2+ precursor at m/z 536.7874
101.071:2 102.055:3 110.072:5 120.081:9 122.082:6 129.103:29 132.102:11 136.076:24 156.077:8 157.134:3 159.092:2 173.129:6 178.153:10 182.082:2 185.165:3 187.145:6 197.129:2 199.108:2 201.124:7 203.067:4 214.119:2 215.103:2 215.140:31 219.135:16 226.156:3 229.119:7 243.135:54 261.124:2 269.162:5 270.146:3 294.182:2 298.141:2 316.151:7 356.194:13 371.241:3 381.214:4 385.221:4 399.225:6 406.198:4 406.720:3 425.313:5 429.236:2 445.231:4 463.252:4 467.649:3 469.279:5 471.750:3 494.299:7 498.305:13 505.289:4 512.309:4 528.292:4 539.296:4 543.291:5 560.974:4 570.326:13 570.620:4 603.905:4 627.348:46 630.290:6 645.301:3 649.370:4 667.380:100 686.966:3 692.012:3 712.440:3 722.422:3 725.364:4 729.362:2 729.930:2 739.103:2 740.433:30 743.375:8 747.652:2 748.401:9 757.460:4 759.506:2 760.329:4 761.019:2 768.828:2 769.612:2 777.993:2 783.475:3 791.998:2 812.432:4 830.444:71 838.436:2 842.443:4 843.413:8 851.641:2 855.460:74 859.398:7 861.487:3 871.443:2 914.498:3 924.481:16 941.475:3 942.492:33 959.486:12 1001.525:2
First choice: LEYPTISLH
Confidence: secure
Molecular formula: C50H77N11O15; Calculated monoisotopic mass: 1071.5601 Da; Explained intensity: 41%; From protein: Methylosome subunit pICln (CLNS1A, P54105); Location: 56-64; Protein's organism: Homo sapiens; Observed mass: 1071.560 Da
Explained peaks:
- y1, 156.077
- y2, 269.162
- y3, 356.194
- y4, 469.279
- y5, 570.326
- y6, 667.380
- y7, 830.444
- y8, 959.486
- b2, 243.135
- b3, 406.198
- y6-H2O, 649.370
- y7-H2O, 812.432
- y7-H2O++, 406.720
- y8-H2O, 941.475
- a2, 215.140
- int. PTIS, 399.225
- int. PTISL, 512.309
- imm(E), 102.055
- imm(H), 110.072
- imm(Y), 136.076

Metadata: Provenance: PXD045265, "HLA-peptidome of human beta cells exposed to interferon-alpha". In terms of species, the sample is from Homo sapiens. Recorded for this sample: strain: ECN90 beta-cell line; material: pancreatic beta cells; treatment: interferon-alpha; fraction: even HPLC fractions pool. Measurement was carried out with no protease digestion. Instrument for these spectra: Q Exactive HF.